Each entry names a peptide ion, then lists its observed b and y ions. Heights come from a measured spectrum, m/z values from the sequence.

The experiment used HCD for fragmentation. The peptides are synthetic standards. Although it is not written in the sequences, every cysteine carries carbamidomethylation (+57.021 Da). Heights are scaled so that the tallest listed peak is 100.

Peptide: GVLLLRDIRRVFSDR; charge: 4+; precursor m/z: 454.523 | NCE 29
175.119 (2%) <y1>;
350.205 (100%) <y8³⁺>;
515.971 (2%) <y12³⁺>;
547.658 (2%) <b14³⁺>;
553.665 (7%) <y13³⁺>;
767.477 (18%) <b7>

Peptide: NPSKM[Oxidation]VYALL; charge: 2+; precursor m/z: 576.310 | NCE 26
132.102 (17%) <y1>;
212.103 (6%) <b2>;
245.186 (48%) <y2>;
299.135 (1%) <b3>;
316.223 (5%) <y3>;
418.702 (12%) <b7²⁺>;
427.230 (3%) <b4>;
454.221 (67%) <b8²⁺>;
479.286 (5%) <y4>;
510.763 (30%) <b9²⁺>;
519.289 (22%) <y9²⁺>;
574.265 (3%) <b5>;
673.334 (12%) <b6>;
836.397 (18%) <b7>;
853.485 (3%) <y7>;
907.434 (100%) <b8>;
940.517 (7%) <y8>;
1020.518 (18%) <b9>

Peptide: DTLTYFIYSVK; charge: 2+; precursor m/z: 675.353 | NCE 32
147.113 (17%) <y1>;
217.082 (50%) <b2>;
246.181 (10%) <y2>;
330.166 (13%) <b3>;
333.213 (35%) <y3>;
431.214 (15%) <b4>;
460.250 (2%) <y7²⁺>;
496.277 (43%) <y4>;
594.277 (4%) <b5>;
609.361 (36%) <y5>;
756.429 (66%) <y6>;
919.492 (90%) <y7>;
1020.540 (100%) <y8>;
1133.624 (28%) <y9>

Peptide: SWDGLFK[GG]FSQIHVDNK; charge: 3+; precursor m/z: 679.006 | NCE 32
147.113 (28%) <y1>;
261.156 (91%) <y2>;
274.119 (100%) <b2>;
376.183 (45%) <y3>;
389.146 (24%) <b3>;
446.167 (22%) <b4>;
470.746 (9%) <y8²⁺>;
475.251 (30%) <y4>;
544.280 (8%) <y9²⁺>;
559.251 (8%) <b5>;
612.310 (74%) <y5>;
665.349 (41%) <y10²⁺>;
725.394 (32%) <y6>;
738.883 (59%) <y11²⁺>;
795.425 (18%) <y12²⁺>;
823.936 (38%) <y13²⁺>;
853.453 (20%) <y7>;
881.450 (75%) <y14²⁺>;
940.485 (68%) <y8>;
1087.553 (97%) <y9>;
1329.691 (20%) <y10>;
1476.759 (8%) <y11>

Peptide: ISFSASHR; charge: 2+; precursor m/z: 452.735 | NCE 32
175.119 (23%) <y1>;
201.123 (32%) <b2>;
235.627 (2%) <y4²⁺>;
279.143 (8%) <y5²⁺>;
312.178 (6%) <y2>;
352.677 (22%) <y6²⁺>;
396.193 (18%) <y7²⁺>;
399.210 (20%) <y3>;
435.224 (2%) <b4>;
470.247 (37%) <y4>;
557.279 (98%) <y5>;
704.347 (81%) <y6>;
791.379 (100%) <y7>

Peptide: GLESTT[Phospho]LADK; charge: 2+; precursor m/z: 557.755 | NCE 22
147.113 (8%) <y1>;
171.113 (78%) <b2>;
262.140 (20%) <y2>;
300.155 (28%) <b3>;
333.177 (17%) <y3>;
387.187 (8%) <b4>;
446.261 (8%) <y4>;
472.702 (44%) <y8²⁺>;
488.235 (1%) <b5>;
627.275 (9%) <y5>;
728.323 (19%) <y6>;
815.355 (100%) <y7>;
944.397 (82%) <y8>;
968.397 (3%) <b9>

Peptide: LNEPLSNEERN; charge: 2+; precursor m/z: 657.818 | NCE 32
228.134 (39%) <b2>;
289.162 (5%) <y2>;
357.177 (13%) <b3>;
418.204 (8%) <y3>;
431.207 (2%) <y7²⁺>;
454.230 (2%) <b4>;
479.733 (28%) <y8²⁺>;
547.247 (7%) <y4>;
661.290 (13%) <y5>;
748.322 (33%) <y6>;
861.406 (18%) <y7>;
958.459 (100%) <y8>;
1087.501 (18%) <y9>;
1201.544 (4%) <y10>

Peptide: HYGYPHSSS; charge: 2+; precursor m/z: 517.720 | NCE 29
106.050 (2%) <y1>;
193.082 (5%) <y2>;
280.114 (7%) <y3>;
301.130 (78%) <b2>;
309.637 (1%) <b5²⁺>;
358.151 (6%) <b3>;
378.167 (100%) <b6²⁺>;
417.173 (15%) <y4>;
421.683 (69%) <b7²⁺>;
449.190 (1%) <y8²⁺>;
465.199 (21%) <b8²⁺>;
514.226 (77%) <y5>;
521.214 (49%) <b4>;
618.267 (59%) <b5>;
677.289 (7%) <y6>;
734.310 (38%) <y7>;
755.326 (22%) <b6>;
842.358 (1%) <b7>;
897.374 (47%) <y8>

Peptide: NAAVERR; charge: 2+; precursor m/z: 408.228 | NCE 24
175.119 (53%) <y1>;
186.087 (57%) <b2>;
257.124 (35%) <b3>;
315.688 (26%) <y5²⁺>;
331.220 (100%) <y2>;
351.206 (29%) <y6²⁺>;
356.193 (47%) <b4>;
485.235 (27%) <b5>;
559.331 (32%) <y4>;
630.368 (31%) <y5>;
641.337 (25%) <b6>

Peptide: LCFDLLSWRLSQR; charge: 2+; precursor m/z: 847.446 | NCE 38
175.119 (69%) <y1>;
274.122 (44%) <b2>;
303.178 (4%) <y2>;
390.210 (9%) <y3>;
423.241 (3%) <y6²⁺>;
466.757 (3%) <y7²⁺>;
503.294 (13%) <y4>;
523.299 (3%) <y8²⁺>;
536.217 (22%) <b4>;
579.841 (100%) <y9²⁺>;
637.354 (3%) <y10²⁺>;
649.301 (4%) <b5>;
659.395 (3%) <y5>;
710.888 (9%) <y11²⁺>;
790.904 (8%) <y12²⁺>;
1519.773 (3%) <b12>

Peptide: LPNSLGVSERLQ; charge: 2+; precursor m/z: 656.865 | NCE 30
147.076 (7%) <y1>;
211.144 (11%) <b2>;
325.187 (5%) <b3>;
412.219 (18%) <b4>;
416.262 (4%) <y3>;
525.303 (9%) <b5>;
527.288 (7%) <b10²⁺>;
582.325 (4%) <b6>;
583.830 (4%) <b11²⁺>;
600.323 (93%) <y11²⁺>;
632.336 (36%) <y5>;
731.405 (16%) <y6>;
788.426 (100%) <y7>;
901.510 (22%) <y8>;
988.542 (25%) <y9>;
1053.569 (5%) <b10>;
1102.585 (29%) <y10>;
1199.638 (4%) <y11>

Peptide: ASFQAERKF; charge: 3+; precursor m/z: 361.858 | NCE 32
159.076 (9%) <b2>;
166.086 (19%) <y1>;
294.181 (7%) <y2>;
389.714 (5%) <y6²⁺>;
450.282 (16%) <y3>;
463.248 (5%) <y7²⁺>;
506.764 (3%) <y8²⁺>;
579.325 (19%) <y4>;
650.362 (100%) <y5>;
778.421 (64%) <y6>

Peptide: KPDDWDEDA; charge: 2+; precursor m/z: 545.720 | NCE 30
205.082 (85%) <y2>;
226.155 (13%) <b2>;
321.648 (4%) <b5²⁺>;
334.124 (4%) <y3>;
341.182 (8%) <b3>;
379.161 (9%) <b6²⁺>;
443.682 (9%) <b7²⁺>;
456.209 (23%) <b4>;
501.196 (9%) <b8²⁺>;
642.288 (36%) <b5>;
757.315 (100%) <b6>;
886.358 (85%) <b7>;
1001.385 (59%) <b8>

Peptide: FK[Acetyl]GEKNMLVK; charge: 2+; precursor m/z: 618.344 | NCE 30
147.113 (43%) <y1>;
246.181 (29%) <y2>;
318.181 (42%) <b2>;
359.265 (6%) <y3>;
375.203 (11%) <b3>;
439.215 (8%) <b7²⁺>;
459.758 (5%) <y8²⁺>;
490.306 (4%) <y4>;
495.758 (9%) <b8²⁺>;
504.245 (7%) <b4>;
544.810 (53%) <y9²⁺>;
604.349 (9%) <y5>;
632.340 (4%) <b5>;
732.444 (12%) <y6>;
746.383 (6%) <b6>;
861.486 (6%) <y7>;
877.424 (16%) <b7>;
918.508 (100%) <y8>;
990.508 (29%) <b8>;
1088.613 (5%) <y9>;
1089.576 (23%) <b9>